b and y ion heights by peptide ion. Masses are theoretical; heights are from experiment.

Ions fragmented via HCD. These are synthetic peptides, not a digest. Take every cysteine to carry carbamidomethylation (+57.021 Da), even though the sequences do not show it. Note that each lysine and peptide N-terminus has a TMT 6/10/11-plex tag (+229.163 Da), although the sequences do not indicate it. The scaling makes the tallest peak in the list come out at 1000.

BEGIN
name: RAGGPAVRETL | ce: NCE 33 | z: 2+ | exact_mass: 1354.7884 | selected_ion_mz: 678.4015
Product m/z	rel. int.	annotation
233.150	167	y_2
386.271	1000	b_1
419.758	83	b_7 2+
457.308	83	b_2
497.809	1000	b_8 2+
518.293	83	y_4
562.330	750	b_9 2+
571.351	250	b_4
612.854	500	b_10 2+
899.495	83	y_9
970.532	500	y_10
END

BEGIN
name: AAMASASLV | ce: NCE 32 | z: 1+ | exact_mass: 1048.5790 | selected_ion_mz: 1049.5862
Product m/z	rel. int.	annotation
231.170	20	y_2
301.207	420	b_1
318.202	10	y_3
372.244	710	b_2
503.285	1000	b_3
574.322	970	b_4
661.354	930	b_5
732.391	760	b_6
819.423	990	b_7
932.507	330	b_8
END

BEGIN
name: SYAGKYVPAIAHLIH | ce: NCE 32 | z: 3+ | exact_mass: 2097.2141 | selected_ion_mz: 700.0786
Product m/z	rel. int.	annotation
156.077	380	y_1
269.161	200	y_2
317.202	10	b_1
382.245	50	y_3
483.295	20	b_5 2+
519.304	30	y_4
564.826	80	b_6 2+
590.341	20	y_5
614.361	330	b_7 2+
698.405	240	b_9 2+
754.948	260	b_10 2+
790.466	1000	b_11 2+
858.995	290	b_12 2+
871.515	40	y_8
915.538	140	b_13 2+
972.080	120	b_14 2+
1227.714	30	b_7
1579.925	20	b_11
END

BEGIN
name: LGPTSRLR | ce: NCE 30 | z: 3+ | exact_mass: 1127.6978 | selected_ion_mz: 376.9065
Product m/z	rel. int.	annotation
175.119	300	y_1
266.172	50	y_4 2+
288.203	120	y_2
343.254	130	b_1
365.222	180	y_6 2+
393.733	310	y_7 2+
400.276	1000	b_2
421.258	210	b_6 2+
531.336	20	y_4
598.376	60	b_4
632.384	20	y_5
685.408	30	b_5
729.437	20	y_6
786.458	60	y_7
END

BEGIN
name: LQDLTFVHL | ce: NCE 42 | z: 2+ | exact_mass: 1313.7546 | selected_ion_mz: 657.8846
Product m/z	rel. int.	annotation
269.161	770	y_2
343.254	250	b_1
368.229	30	y_3
471.313	190	b_2
586.340	1000	b_3
699.424	420	b_4
800.472	700	b_5
947.540	270	b_6
1046.608	50	b_7
END

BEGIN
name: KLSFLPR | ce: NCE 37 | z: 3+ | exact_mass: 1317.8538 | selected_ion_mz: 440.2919
Product m/z	rel. int.	annotation
175.119	530	y_1
272.172	310	y_2
294.218	290	b_1 2+
350.760	190	b_2 2+
385.256	130	y_3
394.276	1000	b_3 2+
467.810	940	b_4 2+
524.352	300	b_5 2+
532.324	130	y_4
619.356	170	y_5
732.440	140	y_6
787.544	20	b_3
934.613	40	b_4
END

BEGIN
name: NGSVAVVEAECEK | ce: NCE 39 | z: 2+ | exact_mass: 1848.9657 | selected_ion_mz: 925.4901
Product m/z	rel. int.	annotation
344.213	350	b_1
376.276	570	y_1
401.235	230	b_2
488.267	720	b_3
505.318	170	y_2
587.335	610	b_4
658.372	1000	b_5
665.349	400	y_3
757.441	650	b_6
794.392	180	y_4
856.509	290	b_7
865.429	300	y_5
985.552	280	b_8
994.471	300	y_6
1056.589	120	b_9
1093.540	360	y_7
1185.631	100	b_10
1192.608	160	y_8
1263.645	190	y_9
1362.714	50	y_10
1449.746	30	y_11
1474.704	30	b_12
1506.767	40	y_12
END

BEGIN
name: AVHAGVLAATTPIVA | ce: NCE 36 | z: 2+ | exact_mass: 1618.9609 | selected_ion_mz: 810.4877
Product m/z	rel. int.	annotation
189.123	80	y_2
301.207	50	b_1
302.207	10	y_3
399.260	150	y_4
400.276	130	b_2
439.276	870	b_7 2+
474.795	1000	b_8 2+
500.308	20	y_5
510.314	460	b_9 2+
537.335	200	b_3
560.837	50	b_10 2+
608.372	130	b_4
611.361	20	b_11 2+
665.393	150	b_5
716.430	30	b_13 2+
764.462	260	b_6
877.546	200	b_7
948.583	190	b_8
1019.620	130	b_9
1120.668	40	b_10
1221.715	20	b_11
END

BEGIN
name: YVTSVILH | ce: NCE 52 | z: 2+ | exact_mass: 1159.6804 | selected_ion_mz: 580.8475
Product m/z	rel. int.	annotation
156.077	1000	y_1
269.161	60	y_2
393.234	530	b_1
492.302	300	b_2
593.350	380	b_3
680.382	310	b_4
779.450	20	b_5
END